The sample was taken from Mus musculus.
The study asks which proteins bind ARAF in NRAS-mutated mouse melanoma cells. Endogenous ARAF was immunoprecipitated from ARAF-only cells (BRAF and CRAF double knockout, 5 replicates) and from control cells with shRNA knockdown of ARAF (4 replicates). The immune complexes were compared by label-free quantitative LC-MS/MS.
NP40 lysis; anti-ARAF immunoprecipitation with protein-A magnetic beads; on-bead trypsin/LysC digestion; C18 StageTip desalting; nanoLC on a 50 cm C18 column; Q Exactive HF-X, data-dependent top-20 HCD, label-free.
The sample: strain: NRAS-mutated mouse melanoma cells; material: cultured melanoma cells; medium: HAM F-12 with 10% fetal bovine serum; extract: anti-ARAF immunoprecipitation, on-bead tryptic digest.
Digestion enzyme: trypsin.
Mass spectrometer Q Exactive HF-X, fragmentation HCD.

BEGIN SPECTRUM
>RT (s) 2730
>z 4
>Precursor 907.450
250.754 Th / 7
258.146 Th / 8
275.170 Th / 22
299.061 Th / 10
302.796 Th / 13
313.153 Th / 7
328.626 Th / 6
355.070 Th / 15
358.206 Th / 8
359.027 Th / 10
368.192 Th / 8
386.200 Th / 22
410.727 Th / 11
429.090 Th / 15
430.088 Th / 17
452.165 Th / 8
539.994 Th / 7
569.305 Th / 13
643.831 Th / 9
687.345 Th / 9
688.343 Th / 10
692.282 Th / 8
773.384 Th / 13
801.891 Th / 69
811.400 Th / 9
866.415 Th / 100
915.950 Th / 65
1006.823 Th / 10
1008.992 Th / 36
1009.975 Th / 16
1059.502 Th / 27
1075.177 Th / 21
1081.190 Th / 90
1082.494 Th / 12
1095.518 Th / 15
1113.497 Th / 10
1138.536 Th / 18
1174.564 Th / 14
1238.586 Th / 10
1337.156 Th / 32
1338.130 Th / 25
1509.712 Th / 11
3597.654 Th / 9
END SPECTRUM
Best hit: GSLQPQSGAKPTQASATWVEGTASTRPPSSSTGPGSR 90%
Modified residues: none | Chemical formula: C151H244N48O56 | Monoisotopic mass: 3625.7721 Da | Intensity explained: 62% | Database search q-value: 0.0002 | Observed mass: 3625.771 Da
Assigned peaks: [(258.146, "b3"), (313.153, "int(PQS)"), (358.206, "a4"), (368.192, "b4-H2O"), (386.200, "b4"), (569.305, "int(PQSGAK)"), (643.831, "y13++"), (687.345, "y14++"), (773.384, "y16++"), (801.891, "y17++"), (866.415, "y18++"), (915.950, "y19++"), (1008.992, "y20++"), (1059.502, "y21++"), (1081.190, "y33+++"), (1138.536, "y23++"), (1337.156, "y27++")]